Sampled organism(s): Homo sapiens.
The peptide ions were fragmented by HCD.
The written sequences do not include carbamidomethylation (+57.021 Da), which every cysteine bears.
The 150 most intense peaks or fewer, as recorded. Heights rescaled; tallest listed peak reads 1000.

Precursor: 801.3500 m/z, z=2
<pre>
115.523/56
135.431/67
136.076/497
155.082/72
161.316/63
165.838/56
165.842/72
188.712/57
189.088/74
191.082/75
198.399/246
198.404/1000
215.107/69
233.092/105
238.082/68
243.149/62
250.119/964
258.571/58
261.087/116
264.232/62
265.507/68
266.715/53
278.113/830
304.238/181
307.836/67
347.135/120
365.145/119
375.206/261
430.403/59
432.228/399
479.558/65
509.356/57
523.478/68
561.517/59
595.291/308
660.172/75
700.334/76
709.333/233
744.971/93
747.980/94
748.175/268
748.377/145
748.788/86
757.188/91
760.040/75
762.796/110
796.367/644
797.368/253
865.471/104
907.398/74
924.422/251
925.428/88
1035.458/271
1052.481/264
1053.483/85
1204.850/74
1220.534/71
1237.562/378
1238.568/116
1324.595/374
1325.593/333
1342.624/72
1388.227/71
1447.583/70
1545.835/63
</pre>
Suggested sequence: NYSGQQQSNYGPMK
How sure: 90%
Modified residues: none
Calculated monoisotopic mass: 1600.6940 Da
Precursor error: -5.3 ppm
Matched intensity: 62%
Organism: Homo sapiens
Neutral mass: 1600.685 Da
Peaks accounted for:
136.08: Imm-Y
155.08: int(GP)
250.12: a2
261.09: b2-NH3
278.11: b2
347.14: b3-H2O
365.15: b3
375.21: y3
432.23: y4
595.29: y5
709.33: y6
796.37: y7
797.37: y7 iso1
907.40: y8-NH3
924.42: y8
925.43: y8 iso1
1035.46: y9-NH3
1052.48: y9
1053.48: y9 iso1
1220.53: y11-NH3
1237.56: y11
1238.57: y11 iso1
1324.60: y12
1325.59: y12 iso1